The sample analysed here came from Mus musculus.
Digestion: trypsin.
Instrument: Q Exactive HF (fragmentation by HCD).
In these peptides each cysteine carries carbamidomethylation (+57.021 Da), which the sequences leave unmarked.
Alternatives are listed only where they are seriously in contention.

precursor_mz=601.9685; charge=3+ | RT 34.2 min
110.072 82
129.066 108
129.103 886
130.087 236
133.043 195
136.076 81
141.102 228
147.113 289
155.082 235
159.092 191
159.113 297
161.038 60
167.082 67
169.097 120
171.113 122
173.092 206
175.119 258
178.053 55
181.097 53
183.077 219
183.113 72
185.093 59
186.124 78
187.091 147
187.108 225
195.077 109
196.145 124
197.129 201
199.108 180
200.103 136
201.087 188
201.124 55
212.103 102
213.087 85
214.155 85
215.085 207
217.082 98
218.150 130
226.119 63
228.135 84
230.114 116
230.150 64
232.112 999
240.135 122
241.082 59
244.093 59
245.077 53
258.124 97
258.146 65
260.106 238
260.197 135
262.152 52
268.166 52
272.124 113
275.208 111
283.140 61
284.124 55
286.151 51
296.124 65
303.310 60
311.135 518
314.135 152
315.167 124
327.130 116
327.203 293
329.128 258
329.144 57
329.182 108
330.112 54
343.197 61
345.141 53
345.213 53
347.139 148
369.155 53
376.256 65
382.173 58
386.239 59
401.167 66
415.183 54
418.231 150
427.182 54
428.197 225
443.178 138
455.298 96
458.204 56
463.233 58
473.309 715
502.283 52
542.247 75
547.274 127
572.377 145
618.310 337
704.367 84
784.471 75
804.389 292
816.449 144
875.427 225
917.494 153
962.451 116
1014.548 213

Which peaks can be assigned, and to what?
129.103 -> y1-H2O, 130.087 -> y1-NH3, 133.043 -> a1, 147.113 -> y1, 232.112 -> a2, 260.106 -> b2, 275.208 -> y2, 296.124 -> int. TDP-H2O, 314.135 -> int. TDP, 315.167 -> int. SVQ, 327.130 -> int. QTD-H2O, 327.203 -> int. PTK, 329.128 -> b3-H2O, 329.182 -> int. VQT, 345.141 -> int. QTD, 347.139 -> b3, 376.256 -> y3, 415.183 -> int. TDPT, 428.197 -> b4-H2O, 443.178 -> int. PTDE, 455.298 -> y4-H2O, 473.309 -> y4, 542.247 -> int. PTDEV, 572.377 -> y5, 816.449 -> y7, 917.494 -> y8, 1014.548 -> y9

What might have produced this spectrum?
1. CVSVQTDPTDEVPTKK (confident)
Looks chimeric with: EAQAWAEAEAK [z=2] - 201.087 -> b2, 218.150 -> y2, 329.144 -> b3, 418.231 -> y4, 547.274 -> y5, 618.310 -> y6, 804.389 -> y7, 875.427 -> y8